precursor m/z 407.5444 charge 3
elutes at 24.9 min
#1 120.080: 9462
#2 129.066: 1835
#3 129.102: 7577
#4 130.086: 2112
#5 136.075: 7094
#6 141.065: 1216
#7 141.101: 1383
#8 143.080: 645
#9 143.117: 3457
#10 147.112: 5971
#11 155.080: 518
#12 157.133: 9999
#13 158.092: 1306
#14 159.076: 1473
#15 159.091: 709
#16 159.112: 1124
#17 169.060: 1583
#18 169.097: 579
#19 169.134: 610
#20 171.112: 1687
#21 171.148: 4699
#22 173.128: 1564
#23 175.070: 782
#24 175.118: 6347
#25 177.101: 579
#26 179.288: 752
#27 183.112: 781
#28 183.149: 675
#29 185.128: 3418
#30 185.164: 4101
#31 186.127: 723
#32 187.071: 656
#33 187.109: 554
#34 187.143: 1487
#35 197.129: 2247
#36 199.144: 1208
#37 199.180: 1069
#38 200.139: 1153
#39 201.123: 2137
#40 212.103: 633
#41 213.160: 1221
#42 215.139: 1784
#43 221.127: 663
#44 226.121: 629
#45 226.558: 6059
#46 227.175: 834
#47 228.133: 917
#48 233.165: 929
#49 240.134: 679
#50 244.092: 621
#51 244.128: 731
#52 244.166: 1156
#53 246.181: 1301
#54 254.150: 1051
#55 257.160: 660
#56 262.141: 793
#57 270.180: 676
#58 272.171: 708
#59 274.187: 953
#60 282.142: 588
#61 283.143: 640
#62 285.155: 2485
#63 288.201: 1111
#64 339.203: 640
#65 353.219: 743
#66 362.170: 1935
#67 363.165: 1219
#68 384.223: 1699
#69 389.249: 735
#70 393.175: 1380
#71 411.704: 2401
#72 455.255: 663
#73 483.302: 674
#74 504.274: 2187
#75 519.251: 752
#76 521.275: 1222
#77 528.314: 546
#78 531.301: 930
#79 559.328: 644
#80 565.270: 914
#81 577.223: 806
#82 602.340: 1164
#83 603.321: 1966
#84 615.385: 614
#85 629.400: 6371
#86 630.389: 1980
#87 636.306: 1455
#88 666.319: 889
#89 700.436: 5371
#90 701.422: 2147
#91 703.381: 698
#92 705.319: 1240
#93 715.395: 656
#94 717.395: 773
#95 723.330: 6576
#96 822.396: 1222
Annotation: [(129.102, "y1-H2O"), (130.086, "y1-NH3"), (147.112, "y1"), (159.076, "a2"), (169.060, "b2-H2O"), (187.071, "b2"), (244.128, "y2-H2O"), (262.141, "y2"), (282.142, "b3-H2O"), (362.170, "y6²⁺"), (393.175, "y3"), (411.704, "y7²⁺"), (521.275, "y4"), (636.306, "y5"), (705.319, "y6-H2O"), (723.330, "y6"), (822.396, "y7")]
Call: EGLVVSDKMDK (confident)
Modifications: none | Calculated monoisotopic mass: 1219.6118 Da | Error: -0.4 ppm | Precursor neutral mass: 1219.611 Da

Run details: Conditions of this sample: material: tomb wall material. Enzyme used for proteolysis: trypsin. The peptides were measured on Orbitrap Exploris 480.